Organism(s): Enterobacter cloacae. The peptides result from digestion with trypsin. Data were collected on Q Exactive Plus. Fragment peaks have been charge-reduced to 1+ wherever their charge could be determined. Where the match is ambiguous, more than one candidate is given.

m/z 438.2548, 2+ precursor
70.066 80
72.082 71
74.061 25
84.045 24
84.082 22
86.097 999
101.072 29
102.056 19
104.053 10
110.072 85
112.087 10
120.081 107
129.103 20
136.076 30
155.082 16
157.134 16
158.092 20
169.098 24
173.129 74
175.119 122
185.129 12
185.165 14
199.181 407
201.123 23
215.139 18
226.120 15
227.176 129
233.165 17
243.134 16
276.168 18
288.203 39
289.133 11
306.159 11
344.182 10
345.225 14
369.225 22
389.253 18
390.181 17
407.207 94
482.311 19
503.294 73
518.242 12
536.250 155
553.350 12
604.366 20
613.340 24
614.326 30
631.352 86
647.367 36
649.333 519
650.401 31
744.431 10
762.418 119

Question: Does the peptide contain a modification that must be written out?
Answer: None.

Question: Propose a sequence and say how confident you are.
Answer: LLLETMR - firm

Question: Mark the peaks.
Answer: 74.061 T immonium; 84.045 E-H2O immonium; 86.097 L/I immonium; 102.056 E immonium; 104.053 M immonium; 112.087 R-NH3 immonium; 158.092 y(1)-NH3; 175.119 y(1); 199.181 a(2); 215.139 int(LE-CO); 227.176 b(2); 243.134 int(LE); 289.133 y(2)-NH3; 306.159 y(2); 344.182 int(LET); 390.181 y(3)-NH3; 407.207 y(3); 518.242 y(4)-H2O; 536.250 y(4); 649.333 y(5); 762.418 y(6)

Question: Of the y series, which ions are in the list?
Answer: y1, y2, y3, y4, y5 and y6.

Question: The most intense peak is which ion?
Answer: The peak at m/z 86.097 belongs to L/I immonium, i.e. the immonium ion of leucine or isoleucine.

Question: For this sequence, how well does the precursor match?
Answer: The theoretical m/z is 438.2546, which gives an error of +0.5 ppm.